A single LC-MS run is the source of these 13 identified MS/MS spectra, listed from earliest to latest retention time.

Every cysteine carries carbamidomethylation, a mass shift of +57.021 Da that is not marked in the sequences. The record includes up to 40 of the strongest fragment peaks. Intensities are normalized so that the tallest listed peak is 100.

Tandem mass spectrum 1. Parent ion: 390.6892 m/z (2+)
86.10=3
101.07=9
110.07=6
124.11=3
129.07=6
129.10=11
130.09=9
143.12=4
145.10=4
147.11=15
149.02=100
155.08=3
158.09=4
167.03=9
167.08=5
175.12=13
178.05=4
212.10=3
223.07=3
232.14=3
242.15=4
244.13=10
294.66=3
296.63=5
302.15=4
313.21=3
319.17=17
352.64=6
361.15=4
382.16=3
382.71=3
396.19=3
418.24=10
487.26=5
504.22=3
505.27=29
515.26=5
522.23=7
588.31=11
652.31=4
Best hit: GAM[Oxidation]SVSGR, confident
Modifications: oxidation on M3
Calculated mass: 779.3596 Da
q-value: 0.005
Protein match: Laminin subunit alpha-5 (LAMA5, O15230)
Precursor neutral mass: 779.364 Da
Ions assigned:
m/z 505.27: y5
m/z 319.17: y3
m/z 175.12: y1
m/z 588.31: y6-64
m/z 418.24: y4
m/z 244.13: y5-18(2+)
m/z 101.07: a2
m/z 129.07: b2
m/z 487.26: y5-18
m/z 302.15: y3-17
m/z 652.31: y6
m/z 158.09: y1-17
m/z 212.10: b3-64
m/z 232.14: y2

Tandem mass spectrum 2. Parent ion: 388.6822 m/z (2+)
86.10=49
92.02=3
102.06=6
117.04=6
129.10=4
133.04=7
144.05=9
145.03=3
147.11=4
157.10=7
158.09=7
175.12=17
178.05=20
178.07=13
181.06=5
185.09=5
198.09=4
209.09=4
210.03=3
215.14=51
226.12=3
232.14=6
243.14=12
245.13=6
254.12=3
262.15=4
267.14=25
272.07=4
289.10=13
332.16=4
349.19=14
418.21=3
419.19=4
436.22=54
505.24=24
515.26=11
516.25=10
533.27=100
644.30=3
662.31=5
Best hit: DGVGSEGR, probable
Modifications: none
Calculated mass: 775.3460 Da
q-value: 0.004
Protein match: Collagen alpha-3(VI) chain (COL6A3, P12111)
Precursor neutral mass: 775.350 Da
Ions assigned:
m/z 505.24: y5
m/z 175.12: y1
m/z 158.09: y1-17
m/z 232.14: y2
m/z 102.06: Imm-E
m/z 254.12: b3-18
m/z 644.30: y7-17

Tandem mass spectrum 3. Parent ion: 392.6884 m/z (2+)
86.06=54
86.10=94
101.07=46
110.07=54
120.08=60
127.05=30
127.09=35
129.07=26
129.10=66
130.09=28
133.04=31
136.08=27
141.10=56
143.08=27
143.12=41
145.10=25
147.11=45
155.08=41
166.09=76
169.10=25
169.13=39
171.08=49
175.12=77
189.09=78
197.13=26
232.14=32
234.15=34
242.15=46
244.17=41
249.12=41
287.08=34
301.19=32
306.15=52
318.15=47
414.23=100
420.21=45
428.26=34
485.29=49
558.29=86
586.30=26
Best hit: VGSCFSK, probable
Modifications: only the fixed ones
Calculated mass: 783.3585 Da
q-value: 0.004
Protein match: Noggin (NOG, Q13253)
Precursor neutral mass: 783.362 Da
Ions assigned:
m/z 129.10: a2
m/z 120.08: Imm-F
m/z 147.11: y1
m/z 234.15: y2
m/z 133.04: Imm-C(cam)
m/z 130.09: y1-17

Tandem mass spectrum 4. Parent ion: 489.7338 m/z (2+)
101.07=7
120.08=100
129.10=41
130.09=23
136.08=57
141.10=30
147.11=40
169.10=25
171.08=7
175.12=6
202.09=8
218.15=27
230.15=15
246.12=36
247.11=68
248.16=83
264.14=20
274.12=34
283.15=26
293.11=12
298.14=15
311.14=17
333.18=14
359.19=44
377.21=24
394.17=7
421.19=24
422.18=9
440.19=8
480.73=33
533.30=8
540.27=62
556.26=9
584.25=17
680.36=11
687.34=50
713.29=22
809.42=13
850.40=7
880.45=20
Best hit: QYFYETK, confident
Modifications: none
Calculated mass: 977.4494 Da
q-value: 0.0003
Protein match: Neurotrophic factor BDNF precursor form (BDNF, P23560)
Precursor neutral mass: 977.453 Da
Ions assigned:
m/z 120.08: Imm-F
m/z 248.16: y2
m/z 540.27: y4
m/z 136.08: Imm-Y
m/z 687.34: y5
m/z 359.19: y3-18
m/z 129.10: y1-18
m/z 147.11: y1
m/z 274.12: b2-18
m/z 480.73: precursor-18(2+)
m/z 283.15: internal YF-28
m/z 421.19: b3-18
m/z 377.21: y3
m/z 130.09: y1-17
m/z 713.29: b5-18
m/z 264.14: a2
m/z 311.14: internal YF
m/z 584.25: b4-18
m/z 230.15: y2-18
m/z 293.11: internal YE
m/z 440.19: internal FYE
m/z 850.40: y6
m/z 101.07: a1

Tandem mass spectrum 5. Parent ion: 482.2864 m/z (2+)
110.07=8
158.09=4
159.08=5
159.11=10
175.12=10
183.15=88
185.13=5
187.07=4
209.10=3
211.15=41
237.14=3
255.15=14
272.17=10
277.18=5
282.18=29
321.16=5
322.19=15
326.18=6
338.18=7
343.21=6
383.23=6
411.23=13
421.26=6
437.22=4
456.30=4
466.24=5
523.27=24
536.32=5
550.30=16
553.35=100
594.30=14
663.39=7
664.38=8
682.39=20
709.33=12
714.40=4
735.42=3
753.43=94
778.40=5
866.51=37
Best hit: PLAEPLAPR, probable
Modifications: none
Calculated mass: 962.5549 Da
Precursor neutral mass: 962.558 Da
Ions assigned:
m/z 553.35: y5
m/z 753.43: y7
m/z 183.15: a2
m/z 211.15: b2
m/z 866.51: y8
m/z 282.18: b3
m/z 682.39: y6
m/z 255.15: y2-17
m/z 411.23: b4
m/z 175.12: y1
m/z 272.17: y2
m/z 664.38: y6-18
m/z 383.23: a4
m/z 343.21: y3
m/z 326.18: y3-17
m/z 277.18: y5(2+)
m/z 536.32: y5-17
m/z 456.30: y4
m/z 158.09: y1-17
m/z 735.42: y7-18
Probably co-isolated: IAHVELADAGQYR (3+), giving b2 185.13, b3 322.19, y2 338.18, b4 421.26, y3 466.24, y4 523.27, b5 550.30, y5 594.30, b6 663.39, y6 709.33

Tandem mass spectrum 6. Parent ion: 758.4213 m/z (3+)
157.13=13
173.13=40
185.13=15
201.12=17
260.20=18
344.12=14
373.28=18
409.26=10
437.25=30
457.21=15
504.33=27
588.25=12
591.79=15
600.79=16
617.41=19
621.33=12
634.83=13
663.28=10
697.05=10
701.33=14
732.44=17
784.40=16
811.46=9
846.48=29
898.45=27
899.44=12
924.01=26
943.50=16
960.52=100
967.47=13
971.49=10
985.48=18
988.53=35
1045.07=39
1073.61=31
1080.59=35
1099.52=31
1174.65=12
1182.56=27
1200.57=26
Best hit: IALETERPPQVEVHVWTIR, probable
Modifications: none
Calculated mass: 2272.2328 Da
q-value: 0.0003
Protein match: Chordin-like protein 1 (CHRDL1, Q9BU40)
Precursor neutral mass: 2272.242 Da
Ions assigned:
m/z 1045.07: y17(2+)
m/z 1080.59: y18(2+)
m/z 988.53: y16(2+)
m/z 924.01: y15(2+)
m/z 185.13: b2
m/z 157.13: a2
m/z 697.05: y17(3+)
m/z 811.46: y6

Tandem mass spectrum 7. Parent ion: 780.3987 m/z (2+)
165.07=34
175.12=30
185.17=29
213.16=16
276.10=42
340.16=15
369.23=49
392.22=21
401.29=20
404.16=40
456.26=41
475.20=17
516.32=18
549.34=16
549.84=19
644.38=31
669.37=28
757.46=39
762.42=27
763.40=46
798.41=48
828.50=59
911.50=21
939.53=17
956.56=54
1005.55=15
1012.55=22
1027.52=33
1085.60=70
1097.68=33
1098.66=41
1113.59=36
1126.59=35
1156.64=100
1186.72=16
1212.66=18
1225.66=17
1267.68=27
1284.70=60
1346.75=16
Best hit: M[Oxidation]QQAEQALQDILR, confident
Modifications: oxidation on M1
Calculated mass: 1558.7773 Da
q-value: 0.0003
Protein match: Laminin subunit gamma-2 (LAMC2, Q13753)
Precursor neutral mass: 1558.783 Da
Ions assigned:
m/z 1156.64: y10
m/z 1085.60: y9
m/z 1284.70: y11
m/z 828.50: y7
m/z 956.56: y8
m/z 276.10: b2
m/z 404.16: b3
m/z 757.46: y6
m/z 644.38: y5
m/z 175.12: y1
m/z 1267.68: y11-17
m/z 401.29: y3
m/z 516.32: y4
m/z 939.53: y8-17
m/z 475.20: b4
m/z 340.16: b3-64
Probably co-isolated: DTLTSRPAQGVVTTLENVSPPR (3+), giving y3 369.23, y4 456.26, y6 669.37, y7 798.41, y8 911.50, y9 1012.55, b10 1027.52, y10 1113.59, b11 1126.59, y11 1212.66, b12 1225.66

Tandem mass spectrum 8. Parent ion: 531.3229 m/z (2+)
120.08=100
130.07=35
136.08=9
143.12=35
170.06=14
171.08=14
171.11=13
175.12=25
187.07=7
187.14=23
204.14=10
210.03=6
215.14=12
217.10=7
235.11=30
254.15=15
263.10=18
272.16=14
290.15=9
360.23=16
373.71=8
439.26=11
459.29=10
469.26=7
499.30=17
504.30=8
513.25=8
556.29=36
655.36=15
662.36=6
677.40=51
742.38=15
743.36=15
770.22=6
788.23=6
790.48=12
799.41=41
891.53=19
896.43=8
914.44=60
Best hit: GITIFAVGVGK, confident
Modifications: none
Calculated mass: 1060.6281 Da
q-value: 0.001
Protein match: Collagen alpha-5(VI) chain (COL6A5, A8TX70)
Precursor neutral mass: 1060.631 Da
Ions assigned:
m/z 120.08: Imm-F
m/z 677.40: y7
m/z 143.12: a2
m/z 891.53: y9
m/z 360.23: y4
m/z 254.15: b3-18
m/z 272.16: b3
m/z 171.11: b2
m/z 790.48: y8
m/z 459.29: y5
m/z 204.14: y2

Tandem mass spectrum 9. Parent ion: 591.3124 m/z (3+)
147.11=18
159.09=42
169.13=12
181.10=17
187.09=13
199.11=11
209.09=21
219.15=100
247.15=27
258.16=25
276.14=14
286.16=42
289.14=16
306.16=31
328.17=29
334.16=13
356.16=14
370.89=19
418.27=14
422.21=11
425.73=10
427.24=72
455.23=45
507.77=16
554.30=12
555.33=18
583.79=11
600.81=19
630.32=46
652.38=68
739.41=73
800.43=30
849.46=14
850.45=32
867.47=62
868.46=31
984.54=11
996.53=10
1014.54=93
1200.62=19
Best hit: EPFVVWFQSPHTAVK, confident
Modifications: none
Calculated mass: 1770.9093 Da
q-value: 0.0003
Protein match: Deoxyribonuclease gamma (DNASE1L3, Q13609)
Precursor neutral mass: 1770.915 Da
Ions assigned:
m/z 219.15: internal FV-28
m/z 1014.54: y9
m/z 739.41: y7
m/z 652.38: y6
m/z 867.47: y8
m/z 455.23: b4-18
m/z 286.16: internal VW
m/z 159.09: Imm-W
m/z 850.45: y8-17
m/z 306.16: internal WF-28
m/z 247.15: internal FV
m/z 258.16: internal VW-28
m/z 209.09: b2-18
m/z 600.81: y10(2+)
m/z 1200.62: y10
m/z 555.33: y5
m/z 147.11: y1
m/z 507.77: y9(2+)
m/z 276.14: internal FQ
m/z 356.16: b3-18
m/z 849.46: y8-18
m/z 418.27: y4
m/z 334.16: internal WF
m/z 554.30: b5-18
m/z 199.11: a2
m/z 425.73: y8-17(2+)
m/z 996.53: y9-18

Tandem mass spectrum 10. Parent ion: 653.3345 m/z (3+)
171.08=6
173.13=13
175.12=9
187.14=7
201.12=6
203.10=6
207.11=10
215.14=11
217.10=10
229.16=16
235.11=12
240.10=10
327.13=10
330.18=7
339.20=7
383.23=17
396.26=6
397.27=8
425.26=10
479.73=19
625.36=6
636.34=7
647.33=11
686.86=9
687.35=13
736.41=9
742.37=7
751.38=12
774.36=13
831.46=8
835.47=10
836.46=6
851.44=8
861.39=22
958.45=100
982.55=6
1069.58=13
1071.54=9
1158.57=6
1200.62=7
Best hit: QQSLETAMSFVARNTFK, confident
Modifications: none
Calculated mass: 1956.9727 Da
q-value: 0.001
Protein match: Collagen alpha-3(VI) chain (COL6A3, P12111)
Precursor neutral mass: 1956.982 Da
Ions assigned:
m/z 958.45: b9-18
m/z 1069.58: y9
m/z 173.13: internal SL-28
m/z 751.38: y13(2+)
m/z 235.11: internal SF
m/z 647.33: precursor-18(3+)
m/z 835.47: y7
m/z 240.10: b2-17
m/z 217.10: internal SF-18
m/z 327.13: b3-17
m/z 207.11: internal SF-28
m/z 736.41: y6
m/z 686.86: y12(2+)
m/z 851.44: y15(2+)
m/z 636.34: y11(2+)
m/z 742.37: y13-18(2+)
m/z 1200.62: y10
m/z 201.12: internal SL
m/z 982.55: y8

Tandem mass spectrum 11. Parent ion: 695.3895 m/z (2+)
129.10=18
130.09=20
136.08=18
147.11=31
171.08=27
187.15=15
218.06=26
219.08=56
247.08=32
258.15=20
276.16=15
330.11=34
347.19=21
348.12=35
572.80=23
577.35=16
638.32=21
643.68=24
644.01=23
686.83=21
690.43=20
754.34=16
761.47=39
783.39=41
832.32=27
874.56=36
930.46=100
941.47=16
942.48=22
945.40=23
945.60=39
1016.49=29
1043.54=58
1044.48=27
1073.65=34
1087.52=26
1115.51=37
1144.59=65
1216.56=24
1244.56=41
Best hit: GCVQALALAFALR, confident
Modifications: only the fixed ones
Calculated mass: 1388.7598 Da
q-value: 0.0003
Protein match: Tumor protein p53-inducible protein 13 (TP53I13, Q8NBR0)
Precursor neutral mass: 1388.764 Da
Ions assigned:
m/z 761.47: y7
m/z 945.60: y9
m/z 874.56: y8
m/z 1073.65: y10
m/z 218.06: b2
m/z 690.43: y6
m/z 577.35: y5

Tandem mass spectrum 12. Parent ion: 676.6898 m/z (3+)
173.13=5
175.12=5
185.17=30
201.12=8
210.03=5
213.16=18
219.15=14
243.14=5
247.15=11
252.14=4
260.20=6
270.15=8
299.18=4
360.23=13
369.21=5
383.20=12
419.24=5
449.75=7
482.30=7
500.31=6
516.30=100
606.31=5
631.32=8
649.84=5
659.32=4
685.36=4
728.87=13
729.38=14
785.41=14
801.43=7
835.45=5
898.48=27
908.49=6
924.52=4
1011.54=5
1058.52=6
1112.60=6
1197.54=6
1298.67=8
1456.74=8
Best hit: VTSVLVELECPGLDPPFR, confident
Modifications: only the fixed ones
Calculated mass: 2027.0398 Da
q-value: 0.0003
Protein match: Gremlin-2 (GREM2, Q9H772)
Precursor neutral mass: 2027.048 Da
Ions assigned:
m/z 516.30: y4
m/z 898.48: y8
m/z 383.20: internal PGLD
m/z 631.32: y5
m/z 201.12: b2
m/z 270.15: b3-18
m/z 449.75: y8(2+)
m/z 801.43: y7
m/z 482.30: b5-18
m/z 500.31: b5
m/z 1058.52: y9
m/z 369.21: b4-18
m/z 173.13: a2
m/z 243.14: internal EL
m/z 419.24: y3
m/z 175.12: y1
Probably co-isolated: VIFVISAGETSHLDGEILK (3+), giving b2 213.16, y2 260.20, b3 360.23, y8 924.52, y10 1112.60, y12 1298.67, y14 1456.74

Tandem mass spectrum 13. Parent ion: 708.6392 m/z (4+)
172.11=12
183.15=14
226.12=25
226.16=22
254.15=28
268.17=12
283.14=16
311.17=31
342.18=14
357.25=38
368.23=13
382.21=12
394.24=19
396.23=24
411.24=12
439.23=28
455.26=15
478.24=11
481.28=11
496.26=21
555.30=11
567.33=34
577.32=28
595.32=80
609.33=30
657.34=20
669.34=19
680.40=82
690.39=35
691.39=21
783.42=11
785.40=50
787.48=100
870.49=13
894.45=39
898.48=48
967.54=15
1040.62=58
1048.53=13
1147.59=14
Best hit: APGVGGAFAGIPGVGPFGGPQPGVPLGYPIK, probable
Modifications: none
Calculated mass: 2830.5170 Da
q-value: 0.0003
Protein match: Elastin (ELN, P15502)
Precursor neutral mass: 2830.528 Da
Ions assigned:
m/z 787.48: y7
m/z 1040.62: y10
m/z 785.40: b10
m/z 898.48: b11
m/z 357.25: y3
m/z 690.39: y14(2+)
m/z 311.17: internal PGVG
m/z 254.15: internal PGV
m/z 439.23: b6
m/z 226.12: b3
m/z 657.34: b8
m/z 394.24: y7(2+)
m/z 283.14: internal GPQ
m/z 967.54: y20(2+)
m/z 870.49: a11
m/z 411.24: a6
m/z 382.21: b5
m/z 268.17: internal GIP
m/z 555.30: internal PGVGPF

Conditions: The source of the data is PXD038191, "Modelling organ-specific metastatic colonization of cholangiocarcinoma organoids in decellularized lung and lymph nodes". The biological source of the sample is Homo sapiens. Conditions of this sample: material: decellularized lung tissue. For digestion, trypsin was used. Instrument and fragmentation method: Orbitrap Fusion Lumos, HCD.